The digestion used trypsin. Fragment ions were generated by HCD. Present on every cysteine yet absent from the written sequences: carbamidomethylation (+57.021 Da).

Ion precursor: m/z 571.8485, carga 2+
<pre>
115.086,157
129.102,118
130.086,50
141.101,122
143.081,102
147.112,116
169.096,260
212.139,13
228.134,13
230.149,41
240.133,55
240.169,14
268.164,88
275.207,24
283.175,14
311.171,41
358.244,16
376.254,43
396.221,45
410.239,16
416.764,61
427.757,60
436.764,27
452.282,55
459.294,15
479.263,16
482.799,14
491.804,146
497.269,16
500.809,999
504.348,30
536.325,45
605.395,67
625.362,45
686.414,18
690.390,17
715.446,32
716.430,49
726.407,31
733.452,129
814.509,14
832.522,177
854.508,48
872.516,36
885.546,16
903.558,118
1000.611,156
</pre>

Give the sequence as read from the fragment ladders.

For precursor m/z 571.8485 and charge 2+: neutral mass 1141.682 Da.

The y ladder begins at 19.018 (water plus a proton) and is read from the C-terminus:
y1 147.112: +128.094 = K
y2 275.207: +128.095 = K
y3 376.254: +101.047 = T
y4 504.348: +128.094 = K
y5 605.395: +101.047 = T
y6 733.452: +128.057 = Q
y7 832.522: +99.070 = V
y8 903.558: +71.036 = A
y9 1000.611: +97.053 = P
Last y ion to whole peptide (MH+): 142.08 = possibly A + A

Here is the b series, read from the N-terminus and starting from a proton (1.007):
b2 143.081: +142.074 = possibly A + A
b3 240.133: +97.052 = P
b4 311.171: +71.038 = A
b5 410.239: +99.068 = V

These singly charged ions give only part of the sequence: [142.074]PAVQTKTKK.

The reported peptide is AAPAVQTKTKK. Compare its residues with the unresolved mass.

142.074 = AA (calculated 142.074)
The whole peptide comes to 1141.682 Da, against 1141.682 measured.

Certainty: very high
Ions assigned: a2+ 115.086, y1-H2O+ 129.102, y1-NH3+ 130.086, internal AP-CO 141.101, b2+ 143.081, y1+ 147.112, internal AP 169.096, a3+ 212.139, internal VQ 228.134, internal TK 230.149, b3+ 240.133, internal PAV 268.164, y2+ 275.207, a4+ 283.175, b4+ 311.171, y3-H2O+ 358.244, y3+ 376.254, internal PAVQ 396.221, b5+ 410.239, y7++ 416.764, y8++ 452.282, internal TKTK 459.294, y9-H2O++ 491.804, internal PAVQT 497.269, y9++ 500.809, y4+ 504.348, y10++ 536.325, y5+ 605.395, internal PAVQTK 625.362, y6-H2O+ 715.446, y6-NH3+ 716.430, y6+ 733.452, y7-H2O+ 814.509, y7+ 832.522, y8-H2O+ 885.546, y8+ 903.558, y9+ 1000.611